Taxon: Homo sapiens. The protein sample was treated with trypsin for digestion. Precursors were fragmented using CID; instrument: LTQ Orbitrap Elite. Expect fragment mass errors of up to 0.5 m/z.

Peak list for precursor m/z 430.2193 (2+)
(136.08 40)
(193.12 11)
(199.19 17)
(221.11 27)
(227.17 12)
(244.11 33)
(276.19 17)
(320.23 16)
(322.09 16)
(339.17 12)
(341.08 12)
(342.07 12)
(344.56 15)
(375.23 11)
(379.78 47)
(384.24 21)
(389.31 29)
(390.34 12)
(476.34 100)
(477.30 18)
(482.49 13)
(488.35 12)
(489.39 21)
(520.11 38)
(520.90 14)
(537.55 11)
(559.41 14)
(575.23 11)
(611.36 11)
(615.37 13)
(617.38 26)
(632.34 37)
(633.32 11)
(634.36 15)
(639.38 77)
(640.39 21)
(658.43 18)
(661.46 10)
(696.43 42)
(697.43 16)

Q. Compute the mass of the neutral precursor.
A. The m/z less the proton mass (1.00728), all multiplied by 2, is 858.424 Da.

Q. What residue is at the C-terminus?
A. Arginine [R].

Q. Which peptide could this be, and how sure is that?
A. YGYSITR (prob. 0.99)

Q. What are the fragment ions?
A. y2 (276.19), y3 (389.31), y4 (476.34), y5 (639.38), y5++ (320.23), y6 (696.43), b2 (221.11), b3 (384.24), a2 (193.12), y4 13C (477.30), y5 13C (640.39), y6 13C (697.43)

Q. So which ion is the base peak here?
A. It is y4 at m/z 476.34: the last 4 residues (SITR), charge 1+.

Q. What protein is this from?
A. Isoform 2 of Uncharacterized protein KIAA1958 (KIAA1958, Q8N8K9-2), residues 481 to 487.